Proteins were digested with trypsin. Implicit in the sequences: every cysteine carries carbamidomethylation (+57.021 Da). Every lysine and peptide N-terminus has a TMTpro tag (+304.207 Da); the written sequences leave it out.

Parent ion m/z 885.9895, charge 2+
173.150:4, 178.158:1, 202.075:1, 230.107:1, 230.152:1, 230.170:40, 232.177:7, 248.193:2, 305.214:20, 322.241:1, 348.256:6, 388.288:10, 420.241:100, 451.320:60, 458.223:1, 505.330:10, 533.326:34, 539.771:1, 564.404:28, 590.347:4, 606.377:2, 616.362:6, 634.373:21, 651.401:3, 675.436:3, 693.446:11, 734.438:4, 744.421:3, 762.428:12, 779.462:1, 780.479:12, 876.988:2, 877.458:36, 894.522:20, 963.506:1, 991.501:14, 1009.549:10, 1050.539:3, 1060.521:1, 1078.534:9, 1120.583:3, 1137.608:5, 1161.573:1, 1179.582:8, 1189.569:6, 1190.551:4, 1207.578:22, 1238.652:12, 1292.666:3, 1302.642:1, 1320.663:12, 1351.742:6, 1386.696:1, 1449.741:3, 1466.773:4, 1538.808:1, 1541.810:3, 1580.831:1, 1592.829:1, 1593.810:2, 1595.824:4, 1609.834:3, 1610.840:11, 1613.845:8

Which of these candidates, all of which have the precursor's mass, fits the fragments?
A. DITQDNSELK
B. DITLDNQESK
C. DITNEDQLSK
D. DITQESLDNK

Best fit: A

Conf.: high, 99%
Peak annotations: y1 at 451.320, y2 at 564.404, y3 at 693.446, y4 at 780.479, y5 at 894.522, y6 at 1009.549, y7 at 1137.608, y8 at 1238.652, y9 at 1351.742, b1 at 420.241, b2 at 533.326, b3 at 634.373, b4 at 762.428, b5 at 877.458, b6 at 991.501, b7 at 1078.534, b8 at 1207.578, b9 at 1320.663, y3-H2O at 675.436, y7-NH3 at 1120.583, b3-H2O at 616.362, b4-H2O at 744.421, b7-H2O at 1060.521, b8-H2O at 1189.569, b8-NH3 at 1190.551, b9-H2O at 1302.642, a2 at 505.330, a3 at 606.377, a4 at 734.438, a6 at 963.506, a7 at 1050.539, a8 at 1179.582, a9 at 1292.666, prec-H2O++ at 876.988, int ITQD at 458.223, whole tag at 305.214